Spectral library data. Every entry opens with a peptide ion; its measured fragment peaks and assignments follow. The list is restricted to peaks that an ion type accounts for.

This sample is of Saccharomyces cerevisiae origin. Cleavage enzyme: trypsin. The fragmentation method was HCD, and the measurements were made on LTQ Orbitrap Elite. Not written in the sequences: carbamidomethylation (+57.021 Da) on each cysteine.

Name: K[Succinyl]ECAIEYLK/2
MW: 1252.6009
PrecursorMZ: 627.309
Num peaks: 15
129.102 20 y1-H2O
147.113 37 y1
201.123 23 a1
330.166 35 a2
358.161 53 b2
423.266 13 y3
518.192 23 b3
552.307 34 y4
589.228 20 b4
618.306 20 precursor-H2O^2
665.388 19 y5
702.310 16 b5
736.431 25 y6
896.456 100 y7
1025.498 51 y8
Chance of being right: 99%

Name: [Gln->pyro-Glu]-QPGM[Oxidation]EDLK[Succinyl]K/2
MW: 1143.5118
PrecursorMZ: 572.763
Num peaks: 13
129.102 32 y1-H2O
147.113 45 y1
209.092 56 b2
375.224 38 y2
413.151 35 b4
440.208 37 y6^2
459.720 35 y7-H2O^2
540.764 100 precursor-CH4SO^2
603.336 40 y4
657.224 34 b6
732.382 39 y5
770.298 36 b7
936.448 48 y7
Chance of being right: 98%

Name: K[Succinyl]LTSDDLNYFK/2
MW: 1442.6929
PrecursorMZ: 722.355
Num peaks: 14
147.113 3 y1
201.123 9 a1
294.181 7 y2
314.208 54 a2
342.203 23 b2
443.248 13 b3
571.289 5 y4
684.371 4 y5
713.348 26 precursor-H2O^2
799.405 6 y6
914.430 6 y7
1001.460 24 y8
1102.507 100 y9
1215.599 14 y10
Chance of being right: 99%

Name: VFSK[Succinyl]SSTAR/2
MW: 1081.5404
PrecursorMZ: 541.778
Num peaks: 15
120.081 12 imm F
189.088 7 int. ST
219.149 53 a2
247.145 25 b2
316.152 4 int. SK[Succinyl]
409.707 5 y7-H2O^2
418.711 15 y7^2
434.236 12 y4
483.236 4 y8-H2O^2
492.244 29 y8^2
521.268 40 y5
532.775 18 precursor-H2O^2
749.380 15 y6
836.412 100 y7
983.479 19 y8
Chance of being right: 99%